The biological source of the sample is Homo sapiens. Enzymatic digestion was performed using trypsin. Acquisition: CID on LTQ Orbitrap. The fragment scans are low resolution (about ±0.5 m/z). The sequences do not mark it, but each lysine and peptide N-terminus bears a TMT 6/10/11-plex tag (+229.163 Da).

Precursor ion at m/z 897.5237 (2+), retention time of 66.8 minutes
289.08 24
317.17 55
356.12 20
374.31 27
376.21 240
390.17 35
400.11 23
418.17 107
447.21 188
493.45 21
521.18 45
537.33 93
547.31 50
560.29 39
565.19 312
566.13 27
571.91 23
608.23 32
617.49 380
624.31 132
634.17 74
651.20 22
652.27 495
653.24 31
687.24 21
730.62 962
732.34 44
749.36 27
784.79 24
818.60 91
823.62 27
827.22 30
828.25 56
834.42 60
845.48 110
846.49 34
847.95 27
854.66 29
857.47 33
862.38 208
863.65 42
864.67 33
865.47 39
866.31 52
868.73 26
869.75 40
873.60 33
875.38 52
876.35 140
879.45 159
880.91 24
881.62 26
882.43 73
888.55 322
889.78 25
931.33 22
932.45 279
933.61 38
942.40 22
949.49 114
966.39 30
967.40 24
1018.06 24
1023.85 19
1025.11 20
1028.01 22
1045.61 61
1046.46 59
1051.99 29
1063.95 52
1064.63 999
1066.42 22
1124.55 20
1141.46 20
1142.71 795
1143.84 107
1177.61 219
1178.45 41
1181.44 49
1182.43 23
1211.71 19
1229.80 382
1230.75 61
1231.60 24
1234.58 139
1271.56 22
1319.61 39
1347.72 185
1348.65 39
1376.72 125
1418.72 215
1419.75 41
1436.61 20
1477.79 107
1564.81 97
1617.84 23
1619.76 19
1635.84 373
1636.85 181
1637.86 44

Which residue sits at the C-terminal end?
It is lysine (K).

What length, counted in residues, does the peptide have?
Its length is 13 residues.

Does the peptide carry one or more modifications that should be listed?
Negative.

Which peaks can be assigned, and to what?
b(8) 1064.63; y(5) or y(12)-H2O++ 730.62; y(9) 1142.71; b(4) 652.27; y(10) 1229.80; y(4) 617.49; parent-H2O++ 888.55; b(3) 565.19; y(7) 932.45; y(1) 376.21; b(9) 1177.61; b(12) 1418.72; b(6) 862.38; y(2) 447.21; b(11) 1347.72; b(10) 1234.58; a(4) 624.31; y(11) 1376.72; b(7) 949.49; y(6) 845.48; y(9) isotope 1143.84; y(12) 1477.79; b(2) 418.17; a(3) 537.33; y(8) 1045.61; y(10) isotope 1230.75; a(6) 834.42; b(1) 317.17; b(3)-H2O 547.31; b(9) isotope 1178.45; b(12) isotope 1419.75; b(11) isotope 1348.65; y(3) 560.29; y(7) isotope 933.61; a(2) 390.17; y(6) isotope 846.49; b(4) isotope 653.24; b(5) 749.36; b(3) isotope 566.13; a(1) 289.08; y(9)++ 571.91; b(2)-H2O 400.11; y(9)-H2O 1124.55; y(10)-H2O 1211.71

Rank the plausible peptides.
STFSPISDIGLAK
Match probability: 0.99

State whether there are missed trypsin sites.
There are none.

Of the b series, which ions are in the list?
b1, b2, b3, b4, b5, b6, b7, b8, b9, b10, b11 and b12.

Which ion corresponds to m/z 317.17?
The peak at m/z 317.17 comes from b(1), that is, the first residue (S), charge 1+.

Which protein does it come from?
Histone-lysine N-methyltransferase, H3 lysine-79 specific (DOT1L, Q8TEK3), residues 1243 to 1255.